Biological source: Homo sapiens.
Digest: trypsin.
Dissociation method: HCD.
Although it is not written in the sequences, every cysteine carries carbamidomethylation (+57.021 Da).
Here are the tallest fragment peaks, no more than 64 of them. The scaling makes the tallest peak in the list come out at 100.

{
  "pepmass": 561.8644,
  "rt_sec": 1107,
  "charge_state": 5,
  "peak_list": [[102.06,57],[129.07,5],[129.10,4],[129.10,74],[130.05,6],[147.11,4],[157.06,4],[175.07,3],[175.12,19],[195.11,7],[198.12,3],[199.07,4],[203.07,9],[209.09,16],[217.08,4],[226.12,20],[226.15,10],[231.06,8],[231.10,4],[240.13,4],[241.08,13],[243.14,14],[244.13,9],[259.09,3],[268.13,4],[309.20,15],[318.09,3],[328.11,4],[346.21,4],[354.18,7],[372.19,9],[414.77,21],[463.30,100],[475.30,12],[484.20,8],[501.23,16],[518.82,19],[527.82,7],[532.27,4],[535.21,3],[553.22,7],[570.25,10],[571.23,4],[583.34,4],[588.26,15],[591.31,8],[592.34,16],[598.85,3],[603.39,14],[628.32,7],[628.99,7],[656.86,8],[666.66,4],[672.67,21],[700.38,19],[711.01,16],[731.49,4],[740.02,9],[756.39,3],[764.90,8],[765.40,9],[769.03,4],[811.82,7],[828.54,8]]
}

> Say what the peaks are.
175.12 y1, 475.30 y4, 603.39 y5, 731.49 y6, 828.54 y7, 414.77 y7^2, 463.30 y8^2, 309.20 y8^3, 527.82 y9^2, 592.34 y10^2, 656.86 y11^2, 700.38 y12^2, 764.90 y13^2, 591.31 y15^3, 672.67 y17^3, 711.01 y18^3, 740.02 y19^3, 769.03 y20^3, 243.14 b2, 372.19 b3, 501.23 b4, 588.26 b5, 811.82 b14^2, 518.82 y9-H2O^2, 583.34 y10-H2O^2, 756.39 y13-NH3^2, 226.12 b2-NH3, 354.18 b3-H2O, 484.20 b4-NH3, 570.25 b5-H2O, 571.23 b5-NH3, 157.06 int(SS-H2O), 175.07 int(SS), 195.11 int(PP), 199.07 int(ES-H2O), 203.07 int(SD), 217.08 int(ES), 226.15 int(PK), 231.06 int(DD), 231.10 int(EE-CO), 241.08 int(EE-H2O), 244.13 int(DK), 259.09 int(EE), 318.09 int(SDD), 102.06 Imm-E, 765.40 y13^2 13C

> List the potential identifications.
- NKEESSDDEDKESEEEPPKKTAKR (high, 99%)

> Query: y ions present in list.
y1, y4, y5, y6, y7, y8, y9, y10, y11, y12, y13, y15, y17, y18, y19 and y20.

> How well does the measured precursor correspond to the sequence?
Against the calculated m/z of 561.8662, the error is -3.3 ppm.